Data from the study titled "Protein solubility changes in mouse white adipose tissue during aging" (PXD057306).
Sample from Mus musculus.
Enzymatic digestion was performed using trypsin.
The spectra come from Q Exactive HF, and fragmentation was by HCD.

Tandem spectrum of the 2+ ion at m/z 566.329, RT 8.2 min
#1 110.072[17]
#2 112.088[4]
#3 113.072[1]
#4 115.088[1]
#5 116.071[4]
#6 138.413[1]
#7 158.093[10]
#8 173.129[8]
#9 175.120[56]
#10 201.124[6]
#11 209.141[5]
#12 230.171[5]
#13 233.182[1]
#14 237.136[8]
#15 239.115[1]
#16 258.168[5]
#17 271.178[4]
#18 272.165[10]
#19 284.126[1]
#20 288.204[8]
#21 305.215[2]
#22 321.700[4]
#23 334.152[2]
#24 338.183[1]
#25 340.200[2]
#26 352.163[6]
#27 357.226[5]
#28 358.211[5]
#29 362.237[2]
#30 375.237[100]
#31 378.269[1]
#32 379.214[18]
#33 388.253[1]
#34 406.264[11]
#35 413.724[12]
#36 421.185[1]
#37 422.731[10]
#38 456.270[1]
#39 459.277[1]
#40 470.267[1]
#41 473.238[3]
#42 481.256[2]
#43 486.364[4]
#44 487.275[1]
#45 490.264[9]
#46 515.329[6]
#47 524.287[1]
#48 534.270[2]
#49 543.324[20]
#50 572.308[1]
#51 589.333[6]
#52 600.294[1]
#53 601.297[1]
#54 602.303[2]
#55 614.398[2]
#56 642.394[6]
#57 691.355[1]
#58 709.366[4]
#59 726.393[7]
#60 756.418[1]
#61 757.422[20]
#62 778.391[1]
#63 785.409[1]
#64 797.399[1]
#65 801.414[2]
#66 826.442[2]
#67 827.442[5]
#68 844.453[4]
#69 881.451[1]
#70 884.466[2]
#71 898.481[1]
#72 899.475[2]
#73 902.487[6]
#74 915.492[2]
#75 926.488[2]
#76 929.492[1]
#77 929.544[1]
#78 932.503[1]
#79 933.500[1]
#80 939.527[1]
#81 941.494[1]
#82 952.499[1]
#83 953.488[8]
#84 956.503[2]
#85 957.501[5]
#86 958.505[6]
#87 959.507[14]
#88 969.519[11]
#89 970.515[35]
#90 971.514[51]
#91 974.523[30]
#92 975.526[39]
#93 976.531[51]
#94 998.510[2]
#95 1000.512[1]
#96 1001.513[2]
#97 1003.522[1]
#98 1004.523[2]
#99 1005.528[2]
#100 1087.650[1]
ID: [+304.2071]-THVDSLR
Assignment confidence: 99%
PTMs: a TMTpro tag on the N-terminus
Molecular formula: C42[13C]7H83N13[15N]2O15
Calculated mass: 1130.6369 Da
Cleavages seen: 6 of 6
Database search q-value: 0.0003
Observed mass: 1130.643 Da
Stretches of unproven order: none
Annotated peaks:
375.237	y3+
175.120	y1+
757.422	b4+
543.324	b2+
379.214	b4++
110.072	immonium H
413.724	b5-H2O++
406.264	b1+
158.093	y1-NH3+
422.731	b5++
490.264	y4+
173.129	int. SL-CO
288.204	y2+
237.136	int. HV
726.393	y6+
201.124	int. SL
352.163	int. HVD
589.333	y5+
642.394	b3+
515.329	a2+
209.141	int. HV-CO
357.226	y3-H2O+
358.211	y3-NH3+
709.366	y6-NH3+
844.453	b5+
271.178	y2-NH3+
112.088	immonium R-NH3
473.238	y4-NH3+
305.215	tag ion
614.398	a3+
826.442	b5-H2O+
378.269	a1+
939.527	b6-H2O+
572.308	y5-NH3+
470.267	b6-H2O++